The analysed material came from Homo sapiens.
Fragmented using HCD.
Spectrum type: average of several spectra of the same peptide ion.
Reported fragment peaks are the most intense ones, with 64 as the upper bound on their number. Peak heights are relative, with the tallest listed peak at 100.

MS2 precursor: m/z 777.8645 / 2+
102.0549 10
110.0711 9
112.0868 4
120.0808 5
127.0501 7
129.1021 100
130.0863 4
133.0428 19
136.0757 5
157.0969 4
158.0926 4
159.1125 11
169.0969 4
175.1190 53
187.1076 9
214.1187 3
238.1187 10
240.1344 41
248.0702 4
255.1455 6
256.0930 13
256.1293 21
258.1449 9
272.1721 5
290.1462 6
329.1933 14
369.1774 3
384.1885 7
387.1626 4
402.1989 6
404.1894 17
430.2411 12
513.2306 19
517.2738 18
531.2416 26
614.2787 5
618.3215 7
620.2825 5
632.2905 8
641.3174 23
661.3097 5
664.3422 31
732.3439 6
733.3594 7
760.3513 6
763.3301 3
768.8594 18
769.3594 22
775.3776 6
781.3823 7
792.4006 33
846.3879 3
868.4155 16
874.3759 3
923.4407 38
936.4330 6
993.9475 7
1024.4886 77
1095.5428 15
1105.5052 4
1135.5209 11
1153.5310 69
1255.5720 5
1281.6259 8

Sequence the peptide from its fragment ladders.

Charge 2+ and m/z 777.8645 put the neutral mass of the precursor at 1553.714 Da.

Start at 19.018 (water plus a proton) and follow the y series from the C-terminus:
y1 175.1190: +156.1012 = R
y2 290.1462: +115.0272 = D
y3 404.1894: +114.0432 = N
y4 517.2738: +113.0844 = L/I
y5 664.3422: +147.0684 = F
y6 792.4006: +128.0584 = Q
y7 923.4407: +131.0401 = M
y8 1024.4886: +101.0479 = T
y9 1153.5310: +129.0424 = E
y10 1281.6259: +128.0949 = K
Remainder from the last y ion to MH+: 273.10 = possibly S + W (order not shown)

b-ion ladder, read starting at the N-terminus, from a single proton (1.007):
b(n) 402.1989: +401.1916 = a gap (residues unknown)
b(n) 531.2416: +129.0427 = E
b(n) 632.2905: +101.0489 = T
b(n) 763.3301: +131.0396 = M

What the steps support is <gap 273.10>KETMQFLNDR; they leave the rest open. L = Leu or Ile.

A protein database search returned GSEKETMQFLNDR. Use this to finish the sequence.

GSE weighs 273.096, for the gap of 273.10.
Peptide mass: 1553.714 Da (calculated).

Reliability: 99%
Peak annotations: 102.05: immonium E, 112.09: immonium R-NH3, 120.08: immonium F, 127.05: b(2)-H2O, 158.09: y(1)-NH3, 175.12: y(1), 240.13: int. EK-H2O, 256.09: b(3)-H2O, 258.14: int. EK, 290.15: y(2), 384.19: b(4)-H2O, 387.16: y(3)-NH3, 402.20: b(4), 404.19: y(3), 513.23: b(5)-H2O, 517.27: y(4), 531.24: b(5), 614.28: b(6)-H2O, 632.29: b(6), 641.32: y(10) 2+, 664.34: y(5), 763.33: b(7), 768.86: prec-H2O 2+, 769.36: prec-NH3 2+, 775.38: y(6)-NH3, 792.40: y(6), 923.44: y(7), 1024.49: y(8), 1135.52: y(9)-H2O, 1153.53: y(9), 1281.63: y(10)